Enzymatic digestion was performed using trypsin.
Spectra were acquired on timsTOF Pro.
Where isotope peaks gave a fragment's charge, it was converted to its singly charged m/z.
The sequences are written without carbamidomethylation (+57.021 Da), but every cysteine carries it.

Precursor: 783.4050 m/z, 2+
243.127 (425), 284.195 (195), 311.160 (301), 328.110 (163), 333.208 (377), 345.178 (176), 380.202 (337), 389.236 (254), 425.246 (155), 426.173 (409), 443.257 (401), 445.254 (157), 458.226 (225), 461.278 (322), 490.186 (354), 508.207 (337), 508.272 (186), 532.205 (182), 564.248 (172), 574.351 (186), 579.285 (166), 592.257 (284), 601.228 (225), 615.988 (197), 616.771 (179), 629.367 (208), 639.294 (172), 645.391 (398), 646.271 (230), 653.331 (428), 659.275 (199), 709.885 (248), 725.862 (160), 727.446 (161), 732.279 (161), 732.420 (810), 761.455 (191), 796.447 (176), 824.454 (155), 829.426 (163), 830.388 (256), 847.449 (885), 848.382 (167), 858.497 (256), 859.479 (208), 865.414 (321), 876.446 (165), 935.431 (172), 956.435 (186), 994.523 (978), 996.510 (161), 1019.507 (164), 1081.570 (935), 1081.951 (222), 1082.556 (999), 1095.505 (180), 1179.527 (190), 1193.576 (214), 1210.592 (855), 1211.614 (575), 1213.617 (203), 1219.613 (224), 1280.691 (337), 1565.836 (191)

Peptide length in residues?
Residue count: 14.

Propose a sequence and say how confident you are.
ELLESFDSALQSVK
Confidence: 99%

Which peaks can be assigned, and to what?
333.208,y3
443.257,y4-18
461.278,y4
574.351,y5
645.391,y6
653.331,y12-18^2+
709.885,y13-18^2+
732.420,y7
829.426,y8-18
847.449,y8
994.523,y9
1081.570,y10
1193.576,y11-17
1210.592,y11

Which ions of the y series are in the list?
y3, y4, y5, y6, y7, y8, y9, y10 and y11.

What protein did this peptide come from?
E3 SUMO-protein ligase RanBP2 (Ranbp2, Q9ERU9), residues 257 to 270.

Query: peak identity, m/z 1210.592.
The peak at m/z 1210.592 is the ion y11, which here means the last 11 residues (ESFDSALQSVK), charge 1+.

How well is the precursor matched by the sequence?
Calculation gives m/z 783.4065, hence an error of -1.9 ppm.